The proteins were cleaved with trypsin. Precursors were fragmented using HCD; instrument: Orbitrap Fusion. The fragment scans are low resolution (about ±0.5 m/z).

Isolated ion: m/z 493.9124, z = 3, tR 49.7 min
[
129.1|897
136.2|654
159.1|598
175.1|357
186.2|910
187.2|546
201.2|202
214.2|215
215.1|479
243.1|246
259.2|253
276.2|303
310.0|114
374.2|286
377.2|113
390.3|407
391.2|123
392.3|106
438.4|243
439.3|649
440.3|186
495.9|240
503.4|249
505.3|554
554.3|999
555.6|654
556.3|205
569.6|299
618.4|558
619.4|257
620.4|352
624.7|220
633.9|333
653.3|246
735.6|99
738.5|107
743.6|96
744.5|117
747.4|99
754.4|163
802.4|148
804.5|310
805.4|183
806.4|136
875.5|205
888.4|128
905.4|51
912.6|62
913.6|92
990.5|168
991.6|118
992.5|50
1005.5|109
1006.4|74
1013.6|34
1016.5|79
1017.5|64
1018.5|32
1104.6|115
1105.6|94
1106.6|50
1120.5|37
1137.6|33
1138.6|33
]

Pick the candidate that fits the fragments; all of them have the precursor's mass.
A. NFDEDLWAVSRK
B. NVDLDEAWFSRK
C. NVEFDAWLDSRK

C, which is NVEFDAWLDSRK. b and y ions with a match: 4 for A, 3 for B and 13 for C.

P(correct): 99%
Assigned peaks: 390.3: y3+ +SRK | 505.3: y4+ +D | 618.4: y5+ +L | 310.0: y5++ | 804.5: y6+ +W | 875.5: y7+ +A | 438.4: y7++ | 990.5: y8+ +D | 495.9: y8++ | 1137.6: y9+ +F | 569.6: y9++ | 633.9: y10++ +E | 214.2: b2+ +NV | 129.1: y1-H2O+ | 1120.5: y9-NH3+ | 186.2: a2+ | 159.1: imm. W | 391.2: y3+ isotope | 619.4: y5+ isotope | 805.4: y6+ isotope | 991.6: y8+ isotope